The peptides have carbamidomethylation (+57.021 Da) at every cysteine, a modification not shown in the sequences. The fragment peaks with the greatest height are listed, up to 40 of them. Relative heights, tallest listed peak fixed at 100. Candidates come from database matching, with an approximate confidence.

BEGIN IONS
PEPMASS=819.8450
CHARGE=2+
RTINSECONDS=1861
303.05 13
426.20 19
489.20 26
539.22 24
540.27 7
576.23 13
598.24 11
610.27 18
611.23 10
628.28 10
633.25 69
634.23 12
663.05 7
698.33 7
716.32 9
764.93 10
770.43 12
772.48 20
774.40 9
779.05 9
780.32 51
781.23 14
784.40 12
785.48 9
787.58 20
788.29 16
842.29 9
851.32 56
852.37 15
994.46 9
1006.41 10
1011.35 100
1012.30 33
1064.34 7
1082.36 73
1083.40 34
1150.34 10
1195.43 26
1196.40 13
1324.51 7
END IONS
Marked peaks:
303.05  y2 +QR
489.20  y4 +GE
576.23  y5 +S
633.25  y6 +G
780.32  y7 +M(+15.99)
851.32  y8 +A
1011.35  y9 +C
1082.36  y10 +A
1195.43  y11 +L
598.24  y11^2+
1324.51  y12 +E
663.05  y12^2+
698.33  y13^2+ +A
628.28  b6
788.29  b7 +C
1006.41  b9 +AM(+15.99)
1150.34  b11 +GS
1064.34  y10-H2O
539.22  b5-H2O
610.27  b6-H2O
842.29  b8-NH3
426.20  b4-H2O or y8^2+
634.23  y6 M+1
781.23  y7 M+1
852.37  y8 M+1
1012.30  y9 M+1
1083.40  y10 M+1
1196.40  y11 M+1
Putative IDs:
#1 ENAELACAM(+15.99)GSGEQR, very high
Modifications: oxidation on M9
Molecular formula: C62H103N21O27S2
Calculated mass: 1637.6774 Da
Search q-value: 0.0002
Protein match: C2 domain-containing protein (TCDM_11424, V5B4V3)
Taxon: Trypanosoma cruzi
Observed mass: 1637.675 Da

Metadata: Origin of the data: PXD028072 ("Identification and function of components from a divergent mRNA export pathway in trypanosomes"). The material is from Trypanosoma cruzi Dm28c. Proteins were cut into peptides with trypsin. Acquired on LTQ Orbitrap XL ETD. Low-resolution MS/MS; allow 0.5 m/z on fragment masses.